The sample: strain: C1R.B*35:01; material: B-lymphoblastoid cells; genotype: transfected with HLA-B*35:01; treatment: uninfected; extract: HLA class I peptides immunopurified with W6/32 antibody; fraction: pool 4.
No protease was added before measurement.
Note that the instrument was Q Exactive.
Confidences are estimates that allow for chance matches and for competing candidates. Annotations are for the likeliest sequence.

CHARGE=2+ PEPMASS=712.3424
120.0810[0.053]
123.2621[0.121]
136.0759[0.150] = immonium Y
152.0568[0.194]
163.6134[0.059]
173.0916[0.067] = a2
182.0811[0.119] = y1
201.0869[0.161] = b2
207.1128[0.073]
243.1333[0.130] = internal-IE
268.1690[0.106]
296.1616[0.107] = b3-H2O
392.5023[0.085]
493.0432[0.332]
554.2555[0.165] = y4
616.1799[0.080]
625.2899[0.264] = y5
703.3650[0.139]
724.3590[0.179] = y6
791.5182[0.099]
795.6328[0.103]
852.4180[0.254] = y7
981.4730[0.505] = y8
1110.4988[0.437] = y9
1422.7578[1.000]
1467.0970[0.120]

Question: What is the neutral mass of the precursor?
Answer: (m/z − 1.00728) × 2 = 1422.670 Da.

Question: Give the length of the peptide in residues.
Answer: Its length is 12 residues.

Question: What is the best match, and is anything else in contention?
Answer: EAIEEQVARESY (very high)

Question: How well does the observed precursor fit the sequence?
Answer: Since the calculated m/z is 712.3386, the error works out to +5.3 ppm.

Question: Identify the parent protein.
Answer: OTU domain-containing protein 5 (OTUD5, Q96G74), residues 396 to 407.

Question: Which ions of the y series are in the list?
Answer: y1, y4, y5, y6, y7, y8 and y9.